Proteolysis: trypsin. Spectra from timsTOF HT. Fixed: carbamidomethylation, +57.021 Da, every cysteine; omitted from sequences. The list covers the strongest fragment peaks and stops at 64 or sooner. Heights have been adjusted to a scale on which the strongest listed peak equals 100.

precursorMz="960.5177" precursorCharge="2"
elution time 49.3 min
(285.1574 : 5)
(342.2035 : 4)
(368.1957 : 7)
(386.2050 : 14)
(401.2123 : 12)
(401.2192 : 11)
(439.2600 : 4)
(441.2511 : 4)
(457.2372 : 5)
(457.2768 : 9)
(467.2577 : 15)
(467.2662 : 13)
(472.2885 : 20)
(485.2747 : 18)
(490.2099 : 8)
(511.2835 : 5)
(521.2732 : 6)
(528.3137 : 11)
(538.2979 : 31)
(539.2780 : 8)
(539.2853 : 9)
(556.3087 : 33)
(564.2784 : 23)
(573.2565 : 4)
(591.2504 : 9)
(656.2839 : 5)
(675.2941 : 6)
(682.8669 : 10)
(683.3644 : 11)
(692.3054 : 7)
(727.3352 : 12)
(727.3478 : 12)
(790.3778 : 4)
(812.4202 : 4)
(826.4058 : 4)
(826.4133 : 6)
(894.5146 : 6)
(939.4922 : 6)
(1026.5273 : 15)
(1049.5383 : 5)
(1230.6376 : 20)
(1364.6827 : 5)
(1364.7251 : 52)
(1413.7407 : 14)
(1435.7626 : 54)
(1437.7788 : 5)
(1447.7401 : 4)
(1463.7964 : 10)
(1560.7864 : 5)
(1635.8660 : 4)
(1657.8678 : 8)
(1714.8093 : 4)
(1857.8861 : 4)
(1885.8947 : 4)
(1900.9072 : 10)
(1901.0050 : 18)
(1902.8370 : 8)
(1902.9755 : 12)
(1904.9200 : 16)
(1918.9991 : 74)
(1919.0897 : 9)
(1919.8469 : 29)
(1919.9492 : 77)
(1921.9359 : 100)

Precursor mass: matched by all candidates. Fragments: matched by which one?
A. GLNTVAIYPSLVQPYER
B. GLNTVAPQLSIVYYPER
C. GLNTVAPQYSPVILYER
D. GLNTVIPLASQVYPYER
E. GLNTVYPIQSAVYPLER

Option B: GLNTVAPQLSIVYYPER.

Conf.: confident
Peak annotations: [(401.2123, "y3"), (564.2784, "y4"), (727.3352, "y5"), (826.4058, "y6"), (939.4922, "y7"), (1026.5273, "y8"), (1364.7251, "y11"), (682.8669, "y11^2"), (1435.7626, "y12"), (1635.8660, "y14"), (285.1574, "b3"), (386.2050, "b4"), (485.2747, "b5"), (556.3087, "b6"), (894.5146, "b9"), (368.1957, "b4-H2O"), (467.2577, "b5-H2O"), (538.2979, "b6-H2O"), (539.2853, "b6-NH3"), (457.2768, "a5"), (528.3137, "a6"), (683.3644, "y11^2 M+1")]